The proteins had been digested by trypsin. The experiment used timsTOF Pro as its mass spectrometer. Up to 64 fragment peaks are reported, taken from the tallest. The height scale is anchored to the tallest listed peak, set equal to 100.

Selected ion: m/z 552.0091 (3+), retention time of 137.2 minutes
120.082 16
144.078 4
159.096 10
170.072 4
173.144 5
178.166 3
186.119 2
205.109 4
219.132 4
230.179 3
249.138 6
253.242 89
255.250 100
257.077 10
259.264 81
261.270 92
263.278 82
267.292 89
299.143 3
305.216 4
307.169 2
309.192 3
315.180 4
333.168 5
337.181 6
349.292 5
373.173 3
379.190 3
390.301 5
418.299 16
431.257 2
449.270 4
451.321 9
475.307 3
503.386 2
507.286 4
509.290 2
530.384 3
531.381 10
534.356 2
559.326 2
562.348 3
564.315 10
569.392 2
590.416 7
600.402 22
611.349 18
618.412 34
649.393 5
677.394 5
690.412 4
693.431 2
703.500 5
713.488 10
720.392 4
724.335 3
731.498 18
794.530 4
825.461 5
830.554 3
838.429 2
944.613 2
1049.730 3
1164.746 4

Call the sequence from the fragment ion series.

The precursor appears at m/z 552.0091 with charge 3+; its neutral mass is 1653.005 Da.

b ladder, starting at 1.007 for a proton, read from the N-terminus:
b1 418.299: +417.292 = L/I with the terminal +304.21
b2 531.381: +113.082 = L/I
b3 618.412: +87.031 = S
b4 731.498: +113.086 = L/I
b5 830.554: +99.056 = V
b6 944.613: +114.059 = N
Spacing between the final b ion and MH+ minus water: 691.39 = an open gap

Putting the steps together: (tmtpro)-LLSLVN[gap 691.39]. This is not a full sequence. L stands for leucine or isoleucine, which have the same mass.

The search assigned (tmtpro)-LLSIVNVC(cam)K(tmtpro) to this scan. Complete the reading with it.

691.39 = VC(cam)K(tmtpro) (calculated 691.401)
The whole peptide comes to 1653.014 Da, against 1653.005 measured.

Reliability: almost certain
Peak labels:
ion	m/z
y1	451.321
y2	611.349
b1	418.299
b2	531.381
b3	618.412
b4	731.498
b5	830.554
b6	944.613
b3-H2O	600.402
b4-H2O	713.488
a1	390.301
a2	503.386
a3	590.416
a4	703.500
cleaved tag	305.216